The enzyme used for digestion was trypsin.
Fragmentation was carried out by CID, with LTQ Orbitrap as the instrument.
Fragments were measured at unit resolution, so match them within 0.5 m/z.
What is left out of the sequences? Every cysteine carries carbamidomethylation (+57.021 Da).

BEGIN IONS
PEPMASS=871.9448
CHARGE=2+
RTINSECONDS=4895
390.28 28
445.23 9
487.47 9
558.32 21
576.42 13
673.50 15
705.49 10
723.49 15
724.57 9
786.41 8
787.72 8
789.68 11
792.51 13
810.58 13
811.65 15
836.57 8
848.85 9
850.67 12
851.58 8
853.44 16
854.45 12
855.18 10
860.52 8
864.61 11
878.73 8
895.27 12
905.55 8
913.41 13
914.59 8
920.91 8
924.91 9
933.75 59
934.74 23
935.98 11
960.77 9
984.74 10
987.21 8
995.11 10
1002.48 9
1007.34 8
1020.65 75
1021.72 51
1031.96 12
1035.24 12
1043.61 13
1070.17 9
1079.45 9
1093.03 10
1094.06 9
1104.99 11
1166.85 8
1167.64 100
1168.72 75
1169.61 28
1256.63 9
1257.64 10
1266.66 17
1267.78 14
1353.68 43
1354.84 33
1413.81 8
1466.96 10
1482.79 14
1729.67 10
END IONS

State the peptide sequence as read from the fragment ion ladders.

The neutral mass calculated from the precursor m/z 871.9448 and charge 2+ is 1741.875 Da.

Beginning at water plus a proton (19.018), read the y ions from the C-terminus:
y 487.47: +468.45 = a gap, not read here
y 673.50: +186.03 = W
y 836.57: +163.07 = Y
y 933.75: +97.18 = P
y 1020.65: +86.90 = S
y 1167.64: +146.99 = F
y 1266.66: +99.02 = V
y 1353.68: +87.02 = S
y 1466.96: +113.28 = L/I
Interval from the last y ion to the full peptide (MH+): 275.92 = a mass that would fit E + F, or E + M(+15.99), or L/I + Y

b ions read from the N-terminal end; the starting point is a proton (1.007):
b 390.28: +389.27 = a gap, not read here
b 576.42: +186.14 = a mass that would fit W, or A + D, or E + G, or S + V
b 723.49: +147.07 = F
b 810.58: +87.09 = S
b 1256.63: +446.05 = a gap, not read here
b 1482.79: +226.16 = a mass that would fit E + P, or L/I + L/I
What remains between the final b ion and the whole peptide (MH+, less water)? 242.08 = a mass that would fit E + L/I, or K/Q + N

From these steps alone: [275.92 Da]LSVFSPYW[226.16 Da][242.08 Da]. Mass does not tell L from I, so L stands for either.

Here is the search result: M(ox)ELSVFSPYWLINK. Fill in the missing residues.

M(ox)E weighs 276.078, for the gap of 275.92.
LI weighs 226.168, for the gap of 226.16.
NK weighs 242.138, for the gap of 242.08.
Calculated mass 1741.875 Da; observed 1741.875 Da.

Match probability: 99%
Marked peaks: [(1167.64, "y9+"), (1020.65, "y8+"), (1168.72, "y9+ M+1"), (933.75, "y7+"), (1021.72, "y8+ M+1"), (1353.68, "y11+"), (1354.84, "y11+ M+1"), (390.28, "b3+"), (934.74, "y7+ M+1"), (558.32, "b5-H2O+"), (1266.66, "y10+"), (673.50, "y5+"), (723.49, "b6+"), (1482.79, "b12+"), (1267.78, "y10+ M+1"), (792.51, "b7-H2O+"), (576.42, "b5+"), (810.58, "b7+"), (705.49, "b6-H2O+"), (1466.96, "y12+"), (1256.63, "b10+"), (724.57, "b6+ M+1"), (487.47, "y4+"), (836.57, "y6+")]